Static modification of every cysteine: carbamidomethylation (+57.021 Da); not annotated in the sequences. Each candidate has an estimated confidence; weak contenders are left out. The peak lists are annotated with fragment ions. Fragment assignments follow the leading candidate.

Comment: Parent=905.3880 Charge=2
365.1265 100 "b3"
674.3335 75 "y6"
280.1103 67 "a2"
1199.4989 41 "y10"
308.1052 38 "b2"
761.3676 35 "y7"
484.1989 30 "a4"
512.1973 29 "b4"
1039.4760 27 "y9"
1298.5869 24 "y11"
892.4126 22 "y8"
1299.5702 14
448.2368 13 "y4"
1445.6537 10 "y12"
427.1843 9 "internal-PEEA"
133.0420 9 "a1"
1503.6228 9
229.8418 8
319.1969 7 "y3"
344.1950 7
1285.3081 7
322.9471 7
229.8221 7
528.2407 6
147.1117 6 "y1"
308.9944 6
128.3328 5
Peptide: CFGFVCFMSPEEATK
Certainty: almost certain, 99%
Other candidates: none found
PTMs: only the fixed ones | Chemical formula: C80H116N18O24S3 | Calculated mass: 1808.7572 Da | Precursor error: +2.3 ppm | Explained intensity: 88% | Cleavages seen: 11 of 14 | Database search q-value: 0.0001 | Protein match: Polyadenylate-binding protein (TGGT1_224850, S7UWI4) | Protein's organism: Toxoplasma gondii | Precursor neutral mass: 1808.761 Da | Order taken from the database: C1-F2, P10-E11, A13-T14

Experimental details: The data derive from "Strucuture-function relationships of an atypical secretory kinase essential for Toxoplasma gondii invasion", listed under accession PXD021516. Taxon: Toxoplasma gondii GT1. The sample was digested using trypsin. Instrument | Q Exactive Plus.